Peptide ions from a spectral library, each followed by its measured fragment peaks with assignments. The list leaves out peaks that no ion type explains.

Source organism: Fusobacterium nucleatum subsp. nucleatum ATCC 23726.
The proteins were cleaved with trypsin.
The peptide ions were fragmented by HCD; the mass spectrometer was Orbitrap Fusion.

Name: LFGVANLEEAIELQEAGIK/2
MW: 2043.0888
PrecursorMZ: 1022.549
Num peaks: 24
215.14 24 int. LE-CO
228.13 43 int. NL
233.17 79 a2
242.15 21 int. LQ
243.13 28 int. LE
258.11 21 int. QE
261.16 78 b2
299.17 23 int. ANL
304.16 25 int. FGV
317.22 28 y3
318.18 100 b3
388.26 51 y4
517.30 32 y5
585.30 23 b6-NH3
645.36 32 y6
758.44 44 y7
887.48 59 y8
1000.57 41 y9
1071.61 48 y10
1200.65 46 y11
1311.68 21 y12-H2O
1329.69 65 y12
1442.77 21 y13
1556.82 26 y14
Probability: 0.99

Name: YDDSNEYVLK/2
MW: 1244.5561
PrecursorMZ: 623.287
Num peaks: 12
129.10 28 y1-H2O
130.09 18 y1-NH3
136.08 100 imm(Y)
147.11 42 y1
251.10 30 a2
260.20 15 y2
279.10 16 b2
407.16 7 int. NEY
446.15 8 int. DSNE
522.33 7 y4
967.47 8 y8
1082.50 7 y9
Probability: 0.99

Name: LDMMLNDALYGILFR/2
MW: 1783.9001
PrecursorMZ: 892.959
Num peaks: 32
175.12 32 y1
201.12 16 a2
217.14 15 int. ML-CO
219.08 9 int. DM-CO
229.12 58 b2
230.08 8 int. ND
235.09 16 int. MM-CO
245.13 10 int. ML
247.08 22 int. DM
263.09 16 int. MM
301.12 13 int. NDA
305.16 13 y2-NH3
322.19 19 y2
334.18 10 int. LYG
342.15 8 b3-H2O
343.16 7 int. LND
360.16 71 b3
378.12 21 int. DMM
414.20 9 int. LNDA
418.25 10 y3-NH3
435.27 32 y3
491.20 11 b4
548.36 8 y4
605.38 47 y5
768.44 62 y6
881.53 45 y7
952.56 91 y8
1067.59 47 y9
1164.61 14 y10-NH3
1181.63 100 y10
1294.72 67 y11
1425.76 18 y12
Probability: 0.99